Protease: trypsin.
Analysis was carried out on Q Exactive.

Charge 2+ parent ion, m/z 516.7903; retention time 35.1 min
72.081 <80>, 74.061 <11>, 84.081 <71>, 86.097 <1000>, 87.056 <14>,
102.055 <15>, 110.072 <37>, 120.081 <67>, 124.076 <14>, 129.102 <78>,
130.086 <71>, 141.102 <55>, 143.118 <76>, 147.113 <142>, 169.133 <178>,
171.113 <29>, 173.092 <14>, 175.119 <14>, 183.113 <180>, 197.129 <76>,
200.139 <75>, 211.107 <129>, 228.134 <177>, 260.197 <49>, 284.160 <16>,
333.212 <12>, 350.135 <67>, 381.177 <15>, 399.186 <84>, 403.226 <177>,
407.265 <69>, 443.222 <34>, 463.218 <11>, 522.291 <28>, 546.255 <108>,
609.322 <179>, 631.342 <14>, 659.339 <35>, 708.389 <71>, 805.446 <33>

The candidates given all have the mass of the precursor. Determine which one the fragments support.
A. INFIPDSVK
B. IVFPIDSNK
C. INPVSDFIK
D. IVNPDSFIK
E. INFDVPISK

The answer is C, INPVSDFIK. Matched ions (b and y): 5 for A, 2 for B, 9 for C, 4 for D and 4 for E.

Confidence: 0.99
What each peak is: 72.081 [Imm-V] | 84.081 [Imm-K-NH3] | 86.097 [Imm-L/I] | 87.056 [Imm-N] | 120.081 [Imm-F] | 129.102 [y1-H2O] | 130.086 [y1-NH3] | 147.113 [y1] | 169.133 [internal PV-CO] | 197.129 [internal PV] | 200.139 [a2] | 211.107 [b2-NH3] | 228.134 [b2] | 260.197 [y2] | 284.160 [internal PVS] | 350.135 [internal SDF] | 399.186 [internal PVSD] | 403.226 [y7++] | 407.265 [y3] | 463.218 [internal SDFI] | 522.291 [y4] | 546.255 [internal PVSDF] | 609.322 [y5] | 659.339 [internal PVSDFI] | 708.389 [y6] | 805.446 [y7]